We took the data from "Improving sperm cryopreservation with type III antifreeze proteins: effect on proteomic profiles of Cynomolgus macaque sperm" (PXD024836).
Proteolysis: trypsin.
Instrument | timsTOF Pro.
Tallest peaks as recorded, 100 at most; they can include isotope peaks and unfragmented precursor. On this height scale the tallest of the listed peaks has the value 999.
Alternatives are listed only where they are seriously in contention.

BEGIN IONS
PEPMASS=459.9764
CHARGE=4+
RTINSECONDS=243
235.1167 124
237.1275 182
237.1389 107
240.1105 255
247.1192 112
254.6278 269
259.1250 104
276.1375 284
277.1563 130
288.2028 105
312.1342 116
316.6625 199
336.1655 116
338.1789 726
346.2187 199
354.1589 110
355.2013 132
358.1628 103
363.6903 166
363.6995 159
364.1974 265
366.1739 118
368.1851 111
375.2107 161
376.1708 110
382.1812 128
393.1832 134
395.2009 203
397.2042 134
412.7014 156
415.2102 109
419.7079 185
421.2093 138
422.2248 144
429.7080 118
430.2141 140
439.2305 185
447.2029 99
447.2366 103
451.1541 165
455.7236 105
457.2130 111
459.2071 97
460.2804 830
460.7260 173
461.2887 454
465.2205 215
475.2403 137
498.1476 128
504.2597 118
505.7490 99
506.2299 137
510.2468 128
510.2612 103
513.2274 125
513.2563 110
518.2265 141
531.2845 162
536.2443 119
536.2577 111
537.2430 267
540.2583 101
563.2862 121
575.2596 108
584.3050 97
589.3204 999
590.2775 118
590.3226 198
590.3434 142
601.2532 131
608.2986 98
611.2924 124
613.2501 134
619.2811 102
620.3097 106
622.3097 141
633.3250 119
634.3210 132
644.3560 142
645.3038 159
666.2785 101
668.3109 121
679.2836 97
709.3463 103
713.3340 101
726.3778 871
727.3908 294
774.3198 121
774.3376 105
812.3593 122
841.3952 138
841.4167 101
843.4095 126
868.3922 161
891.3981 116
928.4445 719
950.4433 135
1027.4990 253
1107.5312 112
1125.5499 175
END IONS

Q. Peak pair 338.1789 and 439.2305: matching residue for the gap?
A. Observed difference: 101.0516. Matching residue: threonine (T). Residue mass: 101.0477.

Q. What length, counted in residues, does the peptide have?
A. 16 amino acid residues.

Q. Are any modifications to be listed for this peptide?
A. No, none to report.

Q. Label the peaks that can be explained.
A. y2 (288.2028); y5 (589.3204); y6 (726.3778); y6++ (363.6995); y7 (841.4167); y7++ (421.2093); y8 (928.4445); y9 (1027.4990); b3 (338.1789); b4 (439.2305); b6 (713.3340); y6-NH3 (709.3463); y7-NH3++ (412.7014); y9-NH3++ (505.7490); y10-NH3 (1107.5312); y11-H2O++ (622.3097); precursor-NH3++++ (455.7236); int. THH-H2O (358.1628); int. THH (376.1708); int. HVTH (475.2403); int. PVSDH (536.2443); y5 isotope (590.3226)

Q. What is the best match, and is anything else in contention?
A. THVTHHPVSDHEATLR
P(correct): 99%
Could also be: none found

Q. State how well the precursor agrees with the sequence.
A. theoretical_mz=459.9829; error=-14.2 ppm.

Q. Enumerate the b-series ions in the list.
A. b3, b4 and b6.

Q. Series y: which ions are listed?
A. y2, y5, y6, y7, y8 and y9.

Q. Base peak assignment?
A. The signal at m/z 589.3204 corresponds to y5, namely the last 5 residues (EATLR), charge 1+.